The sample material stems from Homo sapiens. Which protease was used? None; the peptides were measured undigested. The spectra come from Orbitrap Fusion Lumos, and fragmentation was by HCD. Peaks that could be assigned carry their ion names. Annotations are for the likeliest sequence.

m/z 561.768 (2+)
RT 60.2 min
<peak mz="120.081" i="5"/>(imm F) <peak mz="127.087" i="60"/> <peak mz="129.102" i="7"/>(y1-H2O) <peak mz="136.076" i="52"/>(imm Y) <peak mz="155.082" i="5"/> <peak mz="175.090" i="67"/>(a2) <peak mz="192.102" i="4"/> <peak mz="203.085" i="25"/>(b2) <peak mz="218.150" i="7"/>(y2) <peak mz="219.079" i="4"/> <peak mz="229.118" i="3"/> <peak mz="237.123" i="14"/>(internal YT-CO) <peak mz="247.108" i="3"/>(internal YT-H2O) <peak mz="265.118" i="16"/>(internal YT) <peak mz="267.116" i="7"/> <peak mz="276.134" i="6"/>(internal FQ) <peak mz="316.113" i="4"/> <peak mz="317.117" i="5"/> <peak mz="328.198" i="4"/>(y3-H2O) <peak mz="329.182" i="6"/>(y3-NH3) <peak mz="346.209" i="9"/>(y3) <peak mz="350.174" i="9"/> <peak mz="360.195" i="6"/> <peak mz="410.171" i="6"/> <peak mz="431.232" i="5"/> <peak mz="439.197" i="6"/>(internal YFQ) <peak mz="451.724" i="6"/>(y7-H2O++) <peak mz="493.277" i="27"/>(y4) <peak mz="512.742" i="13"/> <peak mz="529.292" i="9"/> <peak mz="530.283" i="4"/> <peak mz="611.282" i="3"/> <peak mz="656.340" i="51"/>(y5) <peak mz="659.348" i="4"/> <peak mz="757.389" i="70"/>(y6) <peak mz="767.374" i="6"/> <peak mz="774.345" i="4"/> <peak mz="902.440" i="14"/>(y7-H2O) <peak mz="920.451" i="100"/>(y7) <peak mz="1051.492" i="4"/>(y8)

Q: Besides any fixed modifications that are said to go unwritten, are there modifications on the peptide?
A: The answer is no.

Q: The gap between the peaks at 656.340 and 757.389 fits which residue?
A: The gap comes to 101.049. The residue that fits is threonine (T), residue mass 101.048.

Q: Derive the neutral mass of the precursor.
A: The m/z less the proton mass (1.00728), all multiplied by 2, is 1121.521 Da.

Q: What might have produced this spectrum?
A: AMYTYFQAK (confident, 99%)

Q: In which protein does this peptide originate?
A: Sulfhydryl oxidase 1 (QSOX1, O00391), residues 726 to 734.

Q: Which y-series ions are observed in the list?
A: y2, y3, y4, y5, y6, y7 and y8.